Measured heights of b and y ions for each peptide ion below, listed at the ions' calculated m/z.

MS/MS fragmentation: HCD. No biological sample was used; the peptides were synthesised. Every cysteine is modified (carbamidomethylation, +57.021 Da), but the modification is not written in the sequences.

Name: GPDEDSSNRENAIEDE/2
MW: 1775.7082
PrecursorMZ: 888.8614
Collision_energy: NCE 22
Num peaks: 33
148.060 18 y1
155.081 4 b2
263.087 34 y2
270.108 15 b3
392.130 76 y3
399.151 13 b4
505.214 33 y4
514.178 22 b5
576.251 14 y5
601.210 6 b6
636.758 37 b12²⁺
688.242 2 b7
690.294 7 y6
693.300 49 b13²⁺
754.311 2 y13²⁺
757.821 100 b14²⁺
802.285 2 b8
815.335 98 b15²⁺
819.337 4 y7
860.351 4 y15²⁺
958.386 9 b9
975.438 5 y8
1087.429 10 b10
1089.481 5 y9
1176.513 5 y10
1201.472 13 b11
1263.545 11 y11
1272.509 25 b12
1378.572 7 y12
1385.593 54 b13
1507.614 3 y13
1514.635 6 b14
1622.641 2 y14

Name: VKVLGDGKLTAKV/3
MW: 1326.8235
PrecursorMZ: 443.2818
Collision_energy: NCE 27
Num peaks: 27
118.086 13 y1
228.171 40 b2
246.181 12 y2
266.179 3 y5²⁺
317.218 6 y3
327.239 15 b3
330.226 2 y6²⁺
358.737 54 y7²⁺
399.248 2 b8²⁺
416.250 3 y8²⁺
418.266 15 y4
440.323 5 b4
444.761 26 y9²⁺
455.790 2 b9²⁺
501.303 64 y10²⁺
506.314 1 b10²⁺
531.350 17 y5
541.832 9 b11²⁺
550.837 100 y11²⁺
605.880 9 b12²⁺
612.372 11 b6
614.885 42 y12²⁺
716.466 3 y7
797.488 2 b8
831.493 2 y8
888.515 22 y9
1001.599 6 y10

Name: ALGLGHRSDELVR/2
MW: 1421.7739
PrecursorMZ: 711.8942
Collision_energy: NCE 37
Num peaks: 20
175.119 100 y1
185.128 21 b2
242.150 39 b3
274.187 7 y2
387.271 28 y3
454.241 4 b9²⁺
506.270 13 y8²⁺
516.314 59 y4
518.762 30 b10²⁺
534.781 6 y9²⁺
549.314 5 b6
575.304 11 b11²⁺
619.834 7 y11²⁺
631.341 6 y5
705.415 7 b7
718.373 33 y6
907.474 51 b9
1036.517 36 b10
1149.601 21 b11
1248.670 15 b12

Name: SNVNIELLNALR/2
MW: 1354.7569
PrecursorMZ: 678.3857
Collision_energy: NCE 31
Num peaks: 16
175.119 9 y1
202.082 100 b2
288.203 4 y2
301.151 25 b3
359.240 7 y3
415.194 21 b4
473.283 23 y4
528.278 12 b5
586.367 32 y5
657.320 3 b6
699.451 41 y6
770.404 2 b7
828.494 97 y7
941.578 39 y8
1055.621 62 y9
1154.689 12 y10

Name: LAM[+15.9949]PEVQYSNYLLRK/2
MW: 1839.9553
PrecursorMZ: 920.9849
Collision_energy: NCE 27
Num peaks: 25
147.113 3 y1
185.128 13 b2
303.214 9 y2
332.164 42 b3
416.298 5 y3
529.382 5 y4
558.259 6 b5
642.359 4 y10²⁺
657.328 8 b6
692.445 4 y5
706.880 3 y11²⁺
755.407 100 y12²⁺
785.386 3 b7
806.488 5 y6
828.924 50 y13²⁺
847.932 3 b14²⁺
864.443 8 y14²⁺
893.520 16 y7
948.450 2 b8
1056.584 24 y8
1184.642 40 y9
1283.711 17 y10
1412.753 6 y11
1509.806 100 y12
1656.841 2 y13

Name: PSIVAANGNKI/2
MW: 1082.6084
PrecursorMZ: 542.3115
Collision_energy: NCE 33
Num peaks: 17
132.102 32 y1
185.092 100 b2
260.197 19 y2
298.176 80 b3
374.240 9 y3
397.245 31 b4
431.261 17 y4
450.269 12 y9²⁺
468.282 24 b5
493.785 22 y10²⁺
539.319 7 b6
545.304 29 y5
616.341 36 y6
687.378 90 y7
786.447 78 y8
899.531 44 y9
986.563 60 y10

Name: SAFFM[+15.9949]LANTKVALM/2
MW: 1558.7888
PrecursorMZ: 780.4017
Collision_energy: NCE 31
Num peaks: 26
150.058 65 y1
159.076 18 b2
263.142 100 y2
306.145 100 b3
334.180 10 y3
433.248 4 y4
453.213 28 b4
561.343 23 y5
564.281 16 b10²⁺
600.249 29 b5
613.816 22 b11²⁺
649.334 28 b12²⁺
662.391 18 y6
713.333 27 b6
776.433 37 y7
784.370 19 b7
847.471 48 y8
898.413 9 b8
960.555 38 y9
999.460 30 b9
1107.590 32 y10
1127.555 15 b10
1226.624 26 b11
1254.658 22 y11
1297.661 44 b12
1401.727 4 y12

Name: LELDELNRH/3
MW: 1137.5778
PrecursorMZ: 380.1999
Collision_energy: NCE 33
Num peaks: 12
156.077 100 y1
243.134 23 b2
270.156 6 y4²⁺
312.178 9 y2
334.677 7 y5²⁺
392.191 20 y6²⁺
426.221 51 y3
448.733 7 y7²⁺
539.305 51 y4
668.347 51 y5
783.374 88 y6
896.458 3 y7

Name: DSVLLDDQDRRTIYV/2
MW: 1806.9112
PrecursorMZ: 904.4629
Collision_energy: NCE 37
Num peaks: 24
118.086 2 y1
203.066 34 b2
281.150 35 y2
302.135 83 b3
415.219 34 b4
461.759 3 y7²⁺
525.788 100 y8²⁺
528.303 5 b5
583.302 95 y9²⁺
640.815 9 y10²⁺
643.330 8 b6
651.382 14 y5
657.326 8 b11²⁺
697.357 5 y11²⁺
707.850 8 b12²⁺
753.899 12 y12²⁺
764.392 8 b13²⁺
803.433 5 y13²⁺
807.484 38 y6
845.923 11 b14²⁺
846.949 74 y14²⁺
886.415 3 b8
1157.543 3 b10
1165.596 5 y9

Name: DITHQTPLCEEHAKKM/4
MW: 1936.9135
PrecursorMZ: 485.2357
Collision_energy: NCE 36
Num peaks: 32
150.058 38 y1
229.118 78 b2
278.153 76 y2
298.145 4 b5²⁺
307.676 17 y5²⁺
330.166 1 b3
344.825 2 y8³⁺
348.669 8 b6²⁺
372.197 17 y6²⁺
397.196 3 b7²⁺
406.248 22 y3
414.870 36 y10³⁺
436.718 6 y7²⁺
477.285 21 y4
516.734 84 y8²⁺
533.753 2 b9²⁺
536.926 34 y13³⁺
570.608 55 y14³⁺
573.276 42 y9²⁺
595.283 25 b5
614.344 20 y5
621.802 100 y10²⁺
672.326 18 y11²⁺
696.331 28 b6
736.355 8 y12²⁺
743.387 25 y6
855.409 2 y14²⁺
872.429 11 y7
1032.460 18 y8
1066.499 3 b9
1145.544 5 y9
1242.597 7 y10

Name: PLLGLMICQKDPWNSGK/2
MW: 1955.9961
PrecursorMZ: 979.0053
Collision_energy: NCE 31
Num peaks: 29
147.113 2 y1
204.134 5 y2
211.144 29 b2
291.166 19 y3
324.228 11 b3
381.250 24 b4
405.209 15 y4
494.334 20 b5
591.289 2 y5
625.374 26 b6
688.341 100 y6
738.458 12 b7
803.368 14 y7
817.395 15 y14²⁺
833.926 3 b14²⁺
873.937 15 y15²⁺
877.442 2 b15²⁺
898.489 2 b8
930.479 5 y16²⁺
931.463 11 y8
1026.547 2 b9
1059.522 13 y9
1154.642 5 b10
1219.552 25 y10
1269.669 40 b11
1332.636 16 y11
1463.677 14 y12
1552.802 3 b13
1633.782 7 y14

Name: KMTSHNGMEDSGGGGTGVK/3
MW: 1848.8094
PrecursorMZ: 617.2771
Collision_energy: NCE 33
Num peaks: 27
147.113 44 y1
246.181 8 y2
260.143 6 b2
293.144 14 b5²⁺
303.203 22 y3
350.166 21 b6²⁺
378.677 59 b7²⁺
444.197 24 b8²⁺
461.272 8 y5
508.718 37 b9²⁺
518.293 19 y6
566.232 40 b10²⁺
575.315 48 y7
585.281 22 b5
632.336 100 y8
701.804 25 y15²⁺
719.368 68 y9
745.320 16 y16²⁺
756.346 13 b7
795.844 32 y17²⁺
834.395 81 y10
852.359 19 b18²⁺
861.365 51 y18²⁺
887.386 11 b8
963.438 44 y11
1094.478 13 y12
1151.500 16 y13

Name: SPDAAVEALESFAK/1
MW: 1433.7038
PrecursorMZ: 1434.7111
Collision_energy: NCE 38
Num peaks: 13
147.113 14 y1
185.092 13 b2
218.150 24 y2
300.119 47 b3
365.218 14 y3
371.156 51 b4
442.193 100 b5
452.250 24 y4
541.262 27 b6
670.304 24 b7
694.377 11 y6
741.341 16 b8
894.457 9 y8